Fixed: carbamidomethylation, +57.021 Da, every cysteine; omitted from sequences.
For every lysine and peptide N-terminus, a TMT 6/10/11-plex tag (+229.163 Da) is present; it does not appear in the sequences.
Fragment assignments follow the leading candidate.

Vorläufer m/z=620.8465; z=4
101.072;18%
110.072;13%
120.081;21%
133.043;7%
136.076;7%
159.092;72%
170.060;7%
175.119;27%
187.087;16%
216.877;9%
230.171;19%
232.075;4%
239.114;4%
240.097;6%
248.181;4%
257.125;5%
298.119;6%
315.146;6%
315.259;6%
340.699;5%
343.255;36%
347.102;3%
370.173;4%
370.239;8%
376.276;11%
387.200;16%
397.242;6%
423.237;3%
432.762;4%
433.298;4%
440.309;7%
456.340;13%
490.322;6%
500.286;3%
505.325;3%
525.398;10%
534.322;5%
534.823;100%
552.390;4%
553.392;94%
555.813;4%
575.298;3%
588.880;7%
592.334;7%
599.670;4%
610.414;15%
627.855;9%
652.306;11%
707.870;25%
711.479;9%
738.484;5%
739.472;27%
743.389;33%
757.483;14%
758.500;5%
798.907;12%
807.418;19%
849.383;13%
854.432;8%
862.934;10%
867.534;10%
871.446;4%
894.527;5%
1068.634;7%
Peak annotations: 175.119 (y_1 +R), 387.200 (y_3 +PD), 500.286 (y_4 +I), 1068.634 (y_7 +PNK), 534.823 (y_7^2), 592.334 (y_8^2 +D), 627.855 (y_9^2 +A), 707.870 (y_10^2 +C), 743.389 (y_11^2 +A), 807.418 (y_12^2 +Q), 871.446 (y_13^2 +Q), 343.255 (b_1 +L), 440.309 (b_2 +P), 553.392 (b_3 +L), 739.472 (b_4 +W), 867.534 (b_5 +Q), 370.173 (y_3-NH3), 798.907 (y_12-NH3^2), 862.934 (y_13-NH3^2), 315.259 (a_1), 525.398 (a_3), 711.479 (a_4), 232.075 (int. AC), 257.125 (int. QQ), 315.146 (int. WQ), 347.102 (int. CAD), 894.527 (int. PNKIPD), 101.072 (imm. Q), 133.043 (imm. C(cam)), 159.092 (imm. W), 230.171 (intact tag)
Best match: LPLWQQACADPNKIPDR
Assignment confidence: 0.99
PTMs: only the fixed ones | Precursor error: +6.3 ppm | Matched intensity: 71% | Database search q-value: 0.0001 | Protein's organism: Rattus norvegicus | Observed mass: 2479.357 Da | Residues the ladder does not order: P11-K13, P15-D16

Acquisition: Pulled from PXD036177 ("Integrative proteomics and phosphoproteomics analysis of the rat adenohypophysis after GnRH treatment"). The sample was obtained from Rattus norvegicus. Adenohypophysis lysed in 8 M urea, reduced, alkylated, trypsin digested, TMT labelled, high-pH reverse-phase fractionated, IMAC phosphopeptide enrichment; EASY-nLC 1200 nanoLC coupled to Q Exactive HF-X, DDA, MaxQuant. Conditions of this sample: material: adenohypophysis; multiplexed conditions: negative control and GnRH (gonadorelin) treated. Proteins were digested with trypsin. These are HCD spectra.